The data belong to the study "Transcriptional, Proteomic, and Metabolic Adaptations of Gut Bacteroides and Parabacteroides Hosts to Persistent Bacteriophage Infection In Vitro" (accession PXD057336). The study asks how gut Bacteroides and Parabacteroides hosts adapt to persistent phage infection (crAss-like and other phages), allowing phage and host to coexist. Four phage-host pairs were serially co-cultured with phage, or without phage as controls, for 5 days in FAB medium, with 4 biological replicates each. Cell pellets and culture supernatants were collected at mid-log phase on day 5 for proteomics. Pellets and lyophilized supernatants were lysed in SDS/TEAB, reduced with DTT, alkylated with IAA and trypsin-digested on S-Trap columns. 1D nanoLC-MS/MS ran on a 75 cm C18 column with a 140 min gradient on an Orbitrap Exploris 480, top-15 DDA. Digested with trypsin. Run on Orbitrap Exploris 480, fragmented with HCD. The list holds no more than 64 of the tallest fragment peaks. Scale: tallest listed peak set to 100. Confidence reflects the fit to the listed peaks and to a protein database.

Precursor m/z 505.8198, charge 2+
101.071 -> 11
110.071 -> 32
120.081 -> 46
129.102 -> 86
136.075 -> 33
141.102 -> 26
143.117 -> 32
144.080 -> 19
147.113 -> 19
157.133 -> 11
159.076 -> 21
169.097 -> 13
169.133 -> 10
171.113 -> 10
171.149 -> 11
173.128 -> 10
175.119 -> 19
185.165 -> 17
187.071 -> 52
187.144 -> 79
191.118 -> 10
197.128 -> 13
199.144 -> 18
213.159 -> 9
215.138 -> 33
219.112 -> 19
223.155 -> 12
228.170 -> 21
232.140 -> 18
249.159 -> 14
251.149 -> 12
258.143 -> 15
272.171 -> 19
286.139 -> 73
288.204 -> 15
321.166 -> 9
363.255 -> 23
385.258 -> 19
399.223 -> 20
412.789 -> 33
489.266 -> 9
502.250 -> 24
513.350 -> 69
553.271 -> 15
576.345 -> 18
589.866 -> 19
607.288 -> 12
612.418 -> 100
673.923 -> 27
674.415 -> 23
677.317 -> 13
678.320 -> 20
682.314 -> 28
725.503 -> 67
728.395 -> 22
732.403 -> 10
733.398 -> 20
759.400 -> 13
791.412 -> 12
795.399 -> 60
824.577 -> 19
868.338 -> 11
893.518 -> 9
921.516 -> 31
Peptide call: GEVIVKIPR
Probability: 0.75
Not ruled out: GEVLVKIPR, 0.25
The I/L forms fit the peaks equally well.
Measured neutral mass: 1009.625 Da
Annotated peaks (top candidate): 612.42: y5; 286.14: b3; 513.35: y4; 725.50: y6; 187.07: b2; 412.79: y7 2+; 363.26: y6 2+; 159.08: a2; 399.22: b4; 385.26: y3; 272.17: y2; 824.58: y7; 175.12: y1; 258.14: a3